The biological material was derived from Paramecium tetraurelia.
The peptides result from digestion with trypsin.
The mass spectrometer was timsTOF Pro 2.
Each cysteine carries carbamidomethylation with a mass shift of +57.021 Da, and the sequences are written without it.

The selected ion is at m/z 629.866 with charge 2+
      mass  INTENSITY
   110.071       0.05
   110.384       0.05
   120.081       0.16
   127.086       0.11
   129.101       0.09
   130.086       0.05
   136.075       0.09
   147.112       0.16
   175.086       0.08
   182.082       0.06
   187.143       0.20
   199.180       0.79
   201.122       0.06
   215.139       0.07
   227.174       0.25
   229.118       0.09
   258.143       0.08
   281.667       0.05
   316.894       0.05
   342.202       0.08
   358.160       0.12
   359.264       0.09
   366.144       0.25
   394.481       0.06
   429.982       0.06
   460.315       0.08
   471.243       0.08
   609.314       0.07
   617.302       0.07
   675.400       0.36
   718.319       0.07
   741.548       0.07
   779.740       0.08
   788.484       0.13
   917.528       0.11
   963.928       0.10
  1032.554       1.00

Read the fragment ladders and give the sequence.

Charge 2+ and m/z 629.866 put the neutral mass of the precursor at 1257.717 Da.

Reading the y ions from the C-terminus, with water plus a proton (19.018) as the start:
y1 147.112: +128.094 = K
y3 359.264: +212.152 = a gap that fits L/I + V (order open)
y4 460.315: +101.051 = T
y6 675.400: +215.085 = a gap that fits N + T, or Q + S (order open)
y7 788.484: +113.084 = L/I
y8 917.528: +129.044 = E
y9 1032.554: +115.026 = D
Gap from the last y ion to MH+: 226.17 = a gap consistent with L/I + L/I

Here is the b series, read from the N-terminus and starting from a proton (1.007):
b2 227.174: +226.167 = a gap consistent with L/I + L/I
b3 342.202: +115.028 = D
b4 471.243: +129.041 = E

The steps fix [226.167 Da]DEL[215.085 Da]T[212.152 Da]K, where a mass stands for residues that they leave open. Read L as L or I.

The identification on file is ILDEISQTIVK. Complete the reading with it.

- IL: calculated 226.168, observed 226.167
- SQ: calculated 215.091, observed 215.085
- IV: calculated 212.152, observed 212.152
The peptide's calculated mass is 1257.718 Da.

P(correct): 0.99
Fragment matches:
- 129.101: y1-H2O
- 130.086: y1-NH3
- 147.112: y1
- 187.143: internal TI-CO
- 199.180: a2
- 201.122: internal IS
- 215.139: internal TI
- 227.174: b2
- 229.118: internal LD
- 342.202: b3
- 358.160: internal LDE
- 359.264: y3
- 460.315: y4
- 471.243: b4
- 675.400: y6
- 788.484: y7
- 917.528: y8
- 1032.554: y9